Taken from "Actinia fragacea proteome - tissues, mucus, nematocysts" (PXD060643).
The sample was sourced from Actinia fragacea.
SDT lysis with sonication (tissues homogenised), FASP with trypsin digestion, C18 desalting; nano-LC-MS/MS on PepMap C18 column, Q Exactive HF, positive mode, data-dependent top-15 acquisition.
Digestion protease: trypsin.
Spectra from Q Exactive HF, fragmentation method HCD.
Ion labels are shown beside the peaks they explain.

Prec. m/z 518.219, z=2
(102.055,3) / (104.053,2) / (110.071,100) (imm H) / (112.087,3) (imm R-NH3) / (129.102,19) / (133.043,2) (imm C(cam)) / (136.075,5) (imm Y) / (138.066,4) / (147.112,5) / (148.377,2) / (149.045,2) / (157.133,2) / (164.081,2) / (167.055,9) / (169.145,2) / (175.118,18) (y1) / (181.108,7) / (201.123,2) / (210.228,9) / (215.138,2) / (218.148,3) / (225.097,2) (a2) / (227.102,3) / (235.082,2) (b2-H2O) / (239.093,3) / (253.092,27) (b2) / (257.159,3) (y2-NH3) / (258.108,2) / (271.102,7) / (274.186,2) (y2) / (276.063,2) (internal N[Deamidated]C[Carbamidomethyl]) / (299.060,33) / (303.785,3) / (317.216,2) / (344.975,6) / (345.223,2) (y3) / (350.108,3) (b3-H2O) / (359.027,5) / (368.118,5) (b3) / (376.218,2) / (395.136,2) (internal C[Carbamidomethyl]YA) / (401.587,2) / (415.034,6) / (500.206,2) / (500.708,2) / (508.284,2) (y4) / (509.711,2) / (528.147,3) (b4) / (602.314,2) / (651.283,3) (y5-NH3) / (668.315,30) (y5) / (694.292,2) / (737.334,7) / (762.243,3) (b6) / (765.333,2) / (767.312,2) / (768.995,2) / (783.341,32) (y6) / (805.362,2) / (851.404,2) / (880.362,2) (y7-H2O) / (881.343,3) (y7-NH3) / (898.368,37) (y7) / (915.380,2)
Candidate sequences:
1. HDN[Deamidated]C[Carbamidomethyl]YAVR: 0.99
PTMs: deamidation on N3 and carbamidomethylation on C4 | Elemental formula: C42H62N14O15S | Theoretical neutral mass: 1034.4240 Da | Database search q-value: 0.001 | Residues the ladder does not order: none